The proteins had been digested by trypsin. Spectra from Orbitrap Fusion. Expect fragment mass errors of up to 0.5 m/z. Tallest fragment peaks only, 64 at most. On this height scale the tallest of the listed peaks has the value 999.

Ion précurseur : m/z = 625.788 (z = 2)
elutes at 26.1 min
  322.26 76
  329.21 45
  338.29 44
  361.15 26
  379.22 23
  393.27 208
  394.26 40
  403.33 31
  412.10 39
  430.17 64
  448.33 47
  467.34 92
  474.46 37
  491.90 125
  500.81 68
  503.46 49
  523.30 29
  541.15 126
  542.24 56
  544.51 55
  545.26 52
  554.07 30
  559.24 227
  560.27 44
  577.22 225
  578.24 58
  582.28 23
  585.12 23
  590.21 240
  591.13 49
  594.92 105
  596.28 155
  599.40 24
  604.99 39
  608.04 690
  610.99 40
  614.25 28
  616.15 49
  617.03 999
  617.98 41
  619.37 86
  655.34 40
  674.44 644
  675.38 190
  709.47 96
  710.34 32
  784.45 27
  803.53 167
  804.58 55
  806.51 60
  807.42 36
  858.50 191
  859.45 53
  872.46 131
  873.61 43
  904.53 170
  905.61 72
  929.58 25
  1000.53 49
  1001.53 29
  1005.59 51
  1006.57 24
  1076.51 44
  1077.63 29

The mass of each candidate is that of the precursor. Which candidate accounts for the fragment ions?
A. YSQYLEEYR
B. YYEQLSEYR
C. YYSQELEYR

Answer: A, YSQYLEEYR.

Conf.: 99%
Interpreted peaks: 338.29 is y2 | 361.15 is b3-H2O | 379.22 is b3 | 467.34 is y3 | 491.90 is y7-H2O^2 | 596.28 is y4 | 617.03 is p-H2O^2 | 655.34 is b5 | 709.47 is y5 | 710.34 is y5 isotope | 784.45 is b6 | 872.46 is y6 | 873.61 is y6 isotope | 1000.53 is y7 | 1001.53 is y7 isotope | 1076.51 is b8 | 1077.63 is b8 isotope